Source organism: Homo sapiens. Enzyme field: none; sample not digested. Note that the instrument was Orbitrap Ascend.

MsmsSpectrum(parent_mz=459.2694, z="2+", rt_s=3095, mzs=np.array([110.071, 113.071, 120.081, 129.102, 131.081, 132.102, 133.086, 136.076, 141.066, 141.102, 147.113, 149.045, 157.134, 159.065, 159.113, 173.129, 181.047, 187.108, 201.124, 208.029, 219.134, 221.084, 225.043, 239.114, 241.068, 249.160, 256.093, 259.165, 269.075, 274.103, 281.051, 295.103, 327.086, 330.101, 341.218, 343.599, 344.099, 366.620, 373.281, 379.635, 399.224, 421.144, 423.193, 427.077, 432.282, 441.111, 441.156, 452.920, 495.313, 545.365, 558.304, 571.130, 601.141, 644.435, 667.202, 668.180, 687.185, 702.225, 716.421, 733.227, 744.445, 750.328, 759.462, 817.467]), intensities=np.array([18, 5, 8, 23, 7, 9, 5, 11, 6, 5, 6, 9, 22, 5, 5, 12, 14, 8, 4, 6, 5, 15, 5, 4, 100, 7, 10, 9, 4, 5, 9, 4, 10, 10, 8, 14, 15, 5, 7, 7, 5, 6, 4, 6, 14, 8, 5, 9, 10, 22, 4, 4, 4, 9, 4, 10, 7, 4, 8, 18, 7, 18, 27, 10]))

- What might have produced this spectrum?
  GTDVIALTK, confident, 99%

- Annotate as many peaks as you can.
  - 129.10: y1-18
- 131.08: a2
- 141.07: b2-18
- 147.11: y1
- 256.09: b3-18
- 274.10: b3
- 432.28: y4
- 545.37: y5
- 644.44: y6
- 759.46: y7

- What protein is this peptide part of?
  BLOC-1-related complex subunit 7 (BORCS7, Q96B45), residues 29 to 37.